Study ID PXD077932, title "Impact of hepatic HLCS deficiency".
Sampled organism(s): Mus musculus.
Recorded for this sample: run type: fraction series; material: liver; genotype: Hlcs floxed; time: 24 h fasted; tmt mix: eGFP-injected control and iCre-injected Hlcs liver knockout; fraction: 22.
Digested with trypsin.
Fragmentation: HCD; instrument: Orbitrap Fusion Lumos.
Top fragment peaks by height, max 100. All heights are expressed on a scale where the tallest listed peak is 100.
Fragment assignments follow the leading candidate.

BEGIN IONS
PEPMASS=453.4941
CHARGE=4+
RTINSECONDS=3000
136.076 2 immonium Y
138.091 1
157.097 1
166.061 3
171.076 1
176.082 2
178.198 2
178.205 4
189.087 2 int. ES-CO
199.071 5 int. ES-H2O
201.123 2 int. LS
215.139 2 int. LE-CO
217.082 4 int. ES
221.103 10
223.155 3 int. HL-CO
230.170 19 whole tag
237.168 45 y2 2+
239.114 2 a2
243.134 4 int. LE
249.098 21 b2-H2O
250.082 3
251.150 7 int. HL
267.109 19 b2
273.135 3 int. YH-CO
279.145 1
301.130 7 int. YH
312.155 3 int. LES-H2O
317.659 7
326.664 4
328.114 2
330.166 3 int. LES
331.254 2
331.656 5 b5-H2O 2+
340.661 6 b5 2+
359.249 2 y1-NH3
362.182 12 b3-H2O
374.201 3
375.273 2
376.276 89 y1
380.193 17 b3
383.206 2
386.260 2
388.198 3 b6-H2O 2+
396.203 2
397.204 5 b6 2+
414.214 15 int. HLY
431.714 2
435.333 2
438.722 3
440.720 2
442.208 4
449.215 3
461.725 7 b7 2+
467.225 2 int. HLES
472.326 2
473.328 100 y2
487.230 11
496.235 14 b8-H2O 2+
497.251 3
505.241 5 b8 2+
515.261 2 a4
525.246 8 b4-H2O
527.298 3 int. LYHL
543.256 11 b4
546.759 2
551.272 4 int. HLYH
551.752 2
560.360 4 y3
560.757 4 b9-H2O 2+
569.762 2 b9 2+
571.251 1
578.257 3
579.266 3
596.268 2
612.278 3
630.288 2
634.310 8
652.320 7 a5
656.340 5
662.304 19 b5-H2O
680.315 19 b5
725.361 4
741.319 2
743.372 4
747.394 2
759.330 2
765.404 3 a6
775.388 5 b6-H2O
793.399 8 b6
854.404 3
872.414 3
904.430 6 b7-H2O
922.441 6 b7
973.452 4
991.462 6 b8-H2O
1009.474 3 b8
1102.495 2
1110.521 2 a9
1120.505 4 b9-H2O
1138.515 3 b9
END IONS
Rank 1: EHLYHLESELSPK[+229.1629] [confident, 99%]
Mods: a TMT 6/10/11-plex tag on K13
Molecular formula: C79[13C]4H128N19[15N]O25
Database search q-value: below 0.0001
Protein: MYG1 exonuclease (Myg1, Q9JK81)
Residues: 273-285
Taxon: Mus musculus
Neutral mass: 1809.947 Da
Residues whose order the peaks leave open: E1-H2